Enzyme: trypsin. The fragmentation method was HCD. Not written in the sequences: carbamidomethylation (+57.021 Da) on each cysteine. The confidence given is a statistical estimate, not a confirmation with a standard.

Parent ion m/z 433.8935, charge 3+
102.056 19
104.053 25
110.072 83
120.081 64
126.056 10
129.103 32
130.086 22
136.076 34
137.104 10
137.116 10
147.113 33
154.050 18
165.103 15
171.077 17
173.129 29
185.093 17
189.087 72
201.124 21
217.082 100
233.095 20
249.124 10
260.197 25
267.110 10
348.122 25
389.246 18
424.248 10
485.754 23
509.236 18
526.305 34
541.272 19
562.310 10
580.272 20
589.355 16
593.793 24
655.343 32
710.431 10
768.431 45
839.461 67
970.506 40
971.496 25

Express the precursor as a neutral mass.
The m/z less the proton mass (1.00728), all multiplied by 3, is 1298.659 Da.

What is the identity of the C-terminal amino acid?
Lysine, written K.

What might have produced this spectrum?
ISEMALEHELK
Certainty: very strong, 99%

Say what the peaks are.
102.056 immonium E
104.053 immonium M
110.072 immonium H
129.103 y1-H2O
130.086 y1-NH3
147.113 y1
173.129 a2
189.087 int SE-CO
201.124 b2
217.082 int SE
260.197 y2
267.110 int EH
348.122 int SEM
389.246 y3
485.754 y8++
509.236 int LEHE
526.305 y4
541.272 y9-H2O++
593.793 y10++
655.343 y5
768.431 y6
839.461 y7
970.506 y8

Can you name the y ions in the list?
y1, y2, y3, y4, y5, y6, y7, y8 and y10.